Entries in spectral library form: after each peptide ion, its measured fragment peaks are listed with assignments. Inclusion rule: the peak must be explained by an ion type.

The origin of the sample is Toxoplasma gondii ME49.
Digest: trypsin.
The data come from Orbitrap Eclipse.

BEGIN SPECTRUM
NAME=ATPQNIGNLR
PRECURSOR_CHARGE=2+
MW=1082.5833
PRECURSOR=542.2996
          Mass    Abundance %     annotation
        84.044              6     imm(Q-NH3)
        86.096             14       imm(L/I)
       101.071              4         imm(Q)
       145.097             15             a2
       173.092              9             b2
       175.119             14             y1
       198.123              9      int PQ-CO
       226.119             31         int PQ
       340.162             12        int PQN
       407.733              4           y7²⁺
       447.743             22       y8-NH3²⁺
       453.243              4       int PQNI
       456.257            100           y8²⁺
       459.267             33             y4
       533.293              7        p-H2O²⁺
       572.351             15             y5
       669.365              5         y6-NH3
       686.394             81             y6
       797.426             13         y7-NH3
       814.452             43             y7
       911.505             56             y8
END SPECTRUM
Estimated probability: 99%

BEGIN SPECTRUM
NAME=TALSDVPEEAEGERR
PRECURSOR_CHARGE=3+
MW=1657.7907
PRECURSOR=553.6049
          Mass    Abundance %     annotation
       145.097             62             a2
       173.092             47             b2
       175.119             21             y1
       316.151             12        int LSD
       331.220             12             y2
       423.708             13           y7²⁺
       528.244             13       y9-NH3²⁺
       536.756             62           y9²⁺
       586.296             79          y10²⁺
       643.797             20          y11²⁺
       687.321             80          y12²⁺
       687.823             93      y12²⁺ M+1
       743.863             72          y13²⁺
       744.364            100      y13²⁺ M+1
       779.376             15          y14²⁺
       846.401             62             y7
      1072.515             11             y9
END SPECTRUM
Estimated probability: 99%

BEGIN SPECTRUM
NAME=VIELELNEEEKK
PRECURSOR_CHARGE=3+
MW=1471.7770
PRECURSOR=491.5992
          Mass    Abundance %     annotation
       102.055             18         imm(E)
       129.102             37         y1-H2O
       147.113             19             y1
       185.165            100             a2
       213.160             16             b2
       215.139             73      int IE-CO
       225.124             21     int IE-H2O
       243.134             56         int IE
       275.208             17             y2
       354.166             14    int ELE-H2O
       372.178             12        int ELE
       500.753             11       y8-H2O²⁺
       533.293             13             y4
       566.299             16           y9²⁺
       621.817             22      y10-H2O²⁺
       630.823             18          y10²⁺
       631.322             19      y10²⁺ M+1
       662.338             18             y5
       759.359             11         y6-NH3
       776.381             48             y6
       889.464             47             y7
      1000.496             13         y8-H2O
      1001.490             13         y8-NH3
      1018.509             36             y8
      1131.591             11             y9
END SPECTRUM
Estimated probability: 99%

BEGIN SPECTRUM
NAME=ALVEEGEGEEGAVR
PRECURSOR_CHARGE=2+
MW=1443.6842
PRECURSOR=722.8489
          Mass    Abundance %     annotation
       102.054              5         imm(E)
       157.132             32             a2
       175.118             13             y1
       185.128             50             b2
       187.070              7         int EG
       201.122             11      int VE-CO
       229.117             20         int VE
       241.082              5     int EE-H2O
       259.091              8         int EE
       284.196             16             b3
       358.159              7        int VEE
       402.246             21             y4
       413.239              6             b4
       531.289             18             y5
       660.332              7             y6
       717.353             49             y7
       846.393             16             y8
       885.410              4         y9-H2O
       903.417             99             y9
      1014.450             15        y10-H2O
      1032.460             75            y10
      1143.492             19        y11-H2O
      1161.502            100            y11
      1260.572             34            y12
END SPECTRUM
Estimated probability: 99%